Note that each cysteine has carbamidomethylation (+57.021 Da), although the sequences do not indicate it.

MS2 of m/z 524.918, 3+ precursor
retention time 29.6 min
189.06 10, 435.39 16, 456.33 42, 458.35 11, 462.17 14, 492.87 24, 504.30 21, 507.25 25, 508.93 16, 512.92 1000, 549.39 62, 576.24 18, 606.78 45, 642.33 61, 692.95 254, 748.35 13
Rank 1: STTADLN[Deamidated]GHVSWQR (0.95)
Modifications: deamidation on N7
Calculated mass: 1571.7328 Da
Share of listed intensity explained: 29%
Bond coverage: 6 of 13
Neutral mass: 1571.732 Da
Peak identities: 692.95 (y12^2), 549.39 (y9^2), 642.33 (y11^2), 606.78 (y10^2), 492.87 (y8^2), 576.24 (y4), 189.06 (b2)

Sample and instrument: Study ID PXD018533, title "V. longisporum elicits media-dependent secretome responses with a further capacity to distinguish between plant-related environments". The specimen is from Verticillium longisporum. Conditions of this sample: strain: Vl43; material: culture supernatant (exoproteome); medium: simulated xylem medium; time: 4 days in test medium after 4 days pre-culture. Protease: trypsin. Acquired on LTQ Orbitrap Velos with CID. The fragment scans are low resolution (about ±0.5 m/z).